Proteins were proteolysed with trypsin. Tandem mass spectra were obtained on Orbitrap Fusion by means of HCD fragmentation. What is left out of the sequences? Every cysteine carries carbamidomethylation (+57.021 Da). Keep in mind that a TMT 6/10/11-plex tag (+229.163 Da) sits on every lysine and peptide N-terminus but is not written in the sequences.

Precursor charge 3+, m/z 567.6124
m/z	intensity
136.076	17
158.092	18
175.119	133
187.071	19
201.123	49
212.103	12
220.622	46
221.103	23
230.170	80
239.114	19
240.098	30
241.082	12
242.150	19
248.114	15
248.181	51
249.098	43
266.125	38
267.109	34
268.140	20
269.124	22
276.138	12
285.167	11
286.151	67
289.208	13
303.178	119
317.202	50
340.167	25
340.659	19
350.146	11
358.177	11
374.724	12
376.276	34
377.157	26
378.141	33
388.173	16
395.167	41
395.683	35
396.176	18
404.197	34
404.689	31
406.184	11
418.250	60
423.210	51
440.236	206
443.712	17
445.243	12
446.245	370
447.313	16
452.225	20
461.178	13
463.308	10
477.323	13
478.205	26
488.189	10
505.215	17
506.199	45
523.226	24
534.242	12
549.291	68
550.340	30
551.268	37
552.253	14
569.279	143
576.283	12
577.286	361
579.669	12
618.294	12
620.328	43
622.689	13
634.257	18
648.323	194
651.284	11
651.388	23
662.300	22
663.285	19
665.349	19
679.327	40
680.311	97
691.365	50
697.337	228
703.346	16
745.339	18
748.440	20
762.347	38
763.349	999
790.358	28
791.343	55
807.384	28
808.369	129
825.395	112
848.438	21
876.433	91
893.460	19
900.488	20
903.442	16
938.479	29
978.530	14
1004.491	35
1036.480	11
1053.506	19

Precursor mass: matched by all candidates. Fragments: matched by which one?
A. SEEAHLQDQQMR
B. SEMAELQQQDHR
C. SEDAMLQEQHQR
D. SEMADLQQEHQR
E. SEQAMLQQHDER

It is D, SEMADLQQEHQR. Match counts for b and y ions: 3 for A, 6 for B, 12 for C, 16 for D and 3 for E.

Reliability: very strong
Peak identities: 175.12 -> y1, 303.18 -> y2, 440.24 -> y3, 220.62 -> y3 2+, 569.28 -> y4, 697.34 -> y5, 825.40 -> y6, 938.48 -> y7, 1053.51 -> y8, 317.20 -> b1, 446.25 -> b2, 577.29 -> b3, 648.32 -> b4, 763.35 -> b5, 876.43 -> b6, 1004.49 -> b7, 158.09 -> y1-NH3, 285.17 -> y2-H2O, 286.15 -> y2-NH3, 423.21 -> y3-NH3, 551.27 -> y4-H2O, 552.25 -> y4-NH3, 276.14 -> y4-H2O 2+, 679.33 -> y5-H2O, 680.31 -> y5-NH3, 340.17 -> y5-H2O 2+, 340.66 -> y5-NH3 2+, 807.38 -> y6-H2O, 808.37 -> y6-NH3, 404.20 -> y6-H2O 2+, 404.69 -> y6-NH3 2+, 1036.48 -> y8-NH3, 745.34 -> b5-H2O, 289.21 -> a1, 418.25 -> a2, 549.29 -> a3, 620.33 -> a4, 848.44 -> a6, 187.07 -> int AD, 239.11 -> int EH-CO, 242.15 -> int LQ, 249.10 -> int EH-H2O, 266.13 -> int HQ, 267.11 -> int EH, 377.16 -> int QEH-H2O, 395.17 -> int QEH, 523.23 -> int QQEH, 230.17 -> cleaved tag